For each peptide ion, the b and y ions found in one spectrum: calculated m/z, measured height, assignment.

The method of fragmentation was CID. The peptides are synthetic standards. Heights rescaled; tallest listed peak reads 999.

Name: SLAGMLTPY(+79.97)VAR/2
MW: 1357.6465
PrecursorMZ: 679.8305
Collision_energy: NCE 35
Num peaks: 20
246.16 10 y2
272.16 20 b3
329.18 30 b4
345.22 20 y3
450.22 10 y7++
460.22 100 b5
515.74 10 y8++
544.25 40 y9++
573.31 300 b6
579.77 160 y10++
588.25 20 y4
636.31 50 y11++
685.31 200 y5
786.35 999 y6
899.44 340 y7
1030.48 50 y8
1087.50 90 y9
1113.51 10 b10
1158.54 30 y10
1184.54 20 b11

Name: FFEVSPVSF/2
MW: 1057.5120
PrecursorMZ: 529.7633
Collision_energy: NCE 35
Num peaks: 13
166.09 541 y1
253.12 541 y2
295.14 250 b2
424.19 416 b3
449.24 978 y4
523.26 500 b4
536.27 520 y5
610.29 915 b5
635.34 42 y6
707.34 42 b6
764.38 166 y7
806.41 749 b7
893.44 999 b8

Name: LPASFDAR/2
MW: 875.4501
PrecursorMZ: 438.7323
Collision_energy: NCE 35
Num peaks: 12
175.12 10 y1
211.14 80 b2
246.16 440 y2
282.18 40 b3
361.18 20 y3
369.21 20 b4
382.19 999 y7++
508.25 50 y4
595.28 120 y5
631.31 370 b6
666.32 330 y6
763.37 80 y7

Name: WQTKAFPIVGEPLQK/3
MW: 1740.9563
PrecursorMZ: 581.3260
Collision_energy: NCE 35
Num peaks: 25
315.15 70 b2
381.70 20 b6++
385.72 270 y7++
416.19 50 b3
430.23 130 b7++
485.31 170 y4
486.77 370 b8++
490.79 210 y9++
536.30 330 b9++
544.29 20 b4
564.81 110 b10++
614.35 90 y5
615.32 80 b5
629.33 90 b11++
663.89 10 y12++
671.37 999 y6
714.42 350 y13++
734.40 10 b13++
762.39 190 b6
770.44 739 y7
778.45 50 y14++
798.43 110 b14++
883.52 60 y8
972.53 170 b8
980.58 20 y9

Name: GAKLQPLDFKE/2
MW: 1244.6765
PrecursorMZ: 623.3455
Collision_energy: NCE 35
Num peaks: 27
257.16 50 b3
276.16 260 y2
298.18 20 b6++
326.17 50 y5++
354.72 30 b7++
370.24 250 b4
374.70 30 y6++
412.24 60 b8++
423.22 490 y3
438.73 30 y7++
485.77 110 b9++
495.27 110 y8++
498.30 500 b5
538.25 509 y4
549.82 559 b10++
559.32 460 y9++
594.83 220 y10++
595.36 250 b6
651.33 60 y5
708.44 180 b7
748.39 999 y6
823.47 849 b8
876.45 120 y7
970.54 250 b9
989.53 210 y8
1098.63 100 b10
1117.63 40 y9

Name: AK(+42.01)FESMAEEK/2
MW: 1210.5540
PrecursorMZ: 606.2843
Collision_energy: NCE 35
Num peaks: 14
242.15 270 b2
276.16 40 y2
389.22 130 b3
405.20 40 y3
476.24 70 y4
518.26 60 b4
570.77 90 y9++
694.31 150 y6
736.33 20 b6
807.37 40 b7
823.35 280 y7
936.41 50 b8
970.42 999 y8
1065.46 30 b9

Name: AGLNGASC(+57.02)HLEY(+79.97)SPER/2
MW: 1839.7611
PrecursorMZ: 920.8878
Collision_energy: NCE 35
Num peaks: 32
356.19 10 b4
401.21 130 y3
413.21 60 b5
484.25 20 b6
488.25 270 y4
491.23 20 b10++
555.73 30 y8++
571.28 10 b7
635.75 30 y9++
677.27 30 b12++
679.27 80 y10++
714.78 100 y11++
720.78 20 b13++
731.28 340 y5
743.30 250 y12++
769.31 10 b14++
800.32 270 y13++
833.83 20 b15++
856.86 999 y14++
860.32 310 y6
868.37 190 b9
885.37 130 y15++
973.40 310 y7
981.46 250 b10
1110.46 529 y8
1270.49 80 y9
1353.53 200 b12
1357.52 310 y10
1428.56 60 y11
1440.56 90 b13
1485.58 70 y12
1666.66 70 b15